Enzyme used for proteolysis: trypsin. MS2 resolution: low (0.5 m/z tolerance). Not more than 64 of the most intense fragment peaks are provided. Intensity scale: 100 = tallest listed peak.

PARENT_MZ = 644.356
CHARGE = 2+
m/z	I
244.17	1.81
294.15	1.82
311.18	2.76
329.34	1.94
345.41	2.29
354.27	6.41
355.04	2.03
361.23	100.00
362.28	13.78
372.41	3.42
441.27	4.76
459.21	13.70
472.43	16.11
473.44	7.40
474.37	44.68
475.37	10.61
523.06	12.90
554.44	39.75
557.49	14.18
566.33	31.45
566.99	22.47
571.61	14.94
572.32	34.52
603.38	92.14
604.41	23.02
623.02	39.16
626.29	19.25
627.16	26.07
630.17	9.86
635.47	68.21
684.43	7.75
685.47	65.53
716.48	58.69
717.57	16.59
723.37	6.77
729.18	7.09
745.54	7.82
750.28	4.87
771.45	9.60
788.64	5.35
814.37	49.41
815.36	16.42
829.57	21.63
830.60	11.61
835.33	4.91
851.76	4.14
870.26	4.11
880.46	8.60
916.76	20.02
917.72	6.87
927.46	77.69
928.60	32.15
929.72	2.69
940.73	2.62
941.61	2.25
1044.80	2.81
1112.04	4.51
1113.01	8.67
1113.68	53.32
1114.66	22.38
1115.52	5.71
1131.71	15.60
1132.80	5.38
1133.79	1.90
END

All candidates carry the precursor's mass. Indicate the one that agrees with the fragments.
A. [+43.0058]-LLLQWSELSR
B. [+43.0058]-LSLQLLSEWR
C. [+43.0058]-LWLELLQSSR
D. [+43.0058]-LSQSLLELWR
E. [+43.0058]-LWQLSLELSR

Answer: D ([+43.0058]-LSQSLLELWR).

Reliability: 0.90
What each peak is: 244.17 [b2] | 354.27 [b3-H2O] | 361.23 [y2] | 362.28 [y2 13C] | 441.27 [b4-H2O] | 459.21 [b4] | 474.37 [y3] | 475.37 [y3 13C] | 523.06 [y8 2+] | 554.44 [b5-H2O] | 557.49 [y9-H2O 2+] | 566.33 [y9 2+] | 572.32 [b5] | 603.38 [y4] | 604.41 [y4 13C] | 635.47 [precursor-H2O 2+] | 685.47 [b6] | 716.48 [y5] | 717.57 [y5 13C] | 814.37 [b7] | 815.36 [b7 13C] | 829.57 [y6] | 830.60 [y6 13C] | 916.76 [y7] | 917.72 [y7 13C] | 927.46 [b8] | 928.60 [b8 13C] | 1044.80 [y8] | 1113.68 [b9] | 1131.71 [y9] | 1132.80 [y9 13C]